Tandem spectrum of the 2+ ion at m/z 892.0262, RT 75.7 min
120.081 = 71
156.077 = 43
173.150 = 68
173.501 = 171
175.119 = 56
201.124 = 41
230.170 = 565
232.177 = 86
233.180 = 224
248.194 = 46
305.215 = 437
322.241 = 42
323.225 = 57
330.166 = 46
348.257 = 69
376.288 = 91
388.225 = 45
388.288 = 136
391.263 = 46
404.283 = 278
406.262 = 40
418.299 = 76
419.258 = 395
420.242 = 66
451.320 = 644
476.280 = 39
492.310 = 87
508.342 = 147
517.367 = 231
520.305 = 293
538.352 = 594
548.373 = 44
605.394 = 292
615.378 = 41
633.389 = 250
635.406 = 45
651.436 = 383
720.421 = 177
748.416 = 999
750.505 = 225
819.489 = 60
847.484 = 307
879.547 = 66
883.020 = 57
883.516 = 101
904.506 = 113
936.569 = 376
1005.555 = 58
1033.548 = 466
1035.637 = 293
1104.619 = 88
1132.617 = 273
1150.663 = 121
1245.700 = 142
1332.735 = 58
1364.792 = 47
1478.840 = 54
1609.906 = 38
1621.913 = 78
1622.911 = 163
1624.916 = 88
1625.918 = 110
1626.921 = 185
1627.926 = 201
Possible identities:
1) [TMTpro]-NTLDVGEVLSK[TMTpro] - 99%
Mods: a TMTpro tag on the N-terminus and a TMTpro tag on K11
Elemental formula: C66[13C]14H137N15[15N]4O25
Calculated mass: 1782.0384 Da
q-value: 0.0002
Species: Rattus norvegicus
Precursor neutral mass: 1782.038 Da
Labelled peaks: 201.124 = int LS, 305.215 = tag ion, 330.166 = int TLD, 391.263 = a1, 419.258 = b1, 451.320 = y1, 492.310 = a2, 520.305 = b2, 538.352 = y2, 605.394 = a3, 615.378 = b3-H2O, 633.389 = b3, 651.436 = y3, 720.421 = a4, 748.416 = b4, 750.505 = y4, 819.489 = a5, 847.484 = b5, 879.547 = y5, 883.020 = prec-H2O++, 883.516 = prec-NH3++, 904.506 = b6, 936.569 = y6, 1005.555 = a7, 1033.548 = b7, 1035.637 = y7, 1104.619 = a8, 1132.617 = b8, 1150.663 = y8, 1245.700 = b9, 1332.735 = b10, 1364.792 = y10

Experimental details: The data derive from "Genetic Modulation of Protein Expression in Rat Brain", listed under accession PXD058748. Source organism: Rattus norvegicus. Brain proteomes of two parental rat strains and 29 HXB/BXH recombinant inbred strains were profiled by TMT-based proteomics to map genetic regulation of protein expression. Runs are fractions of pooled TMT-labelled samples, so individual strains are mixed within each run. Sample details: material: whole brain. Digested with trypsin. Instrument and fragmentation method: Orbitrap Fusion, HCD.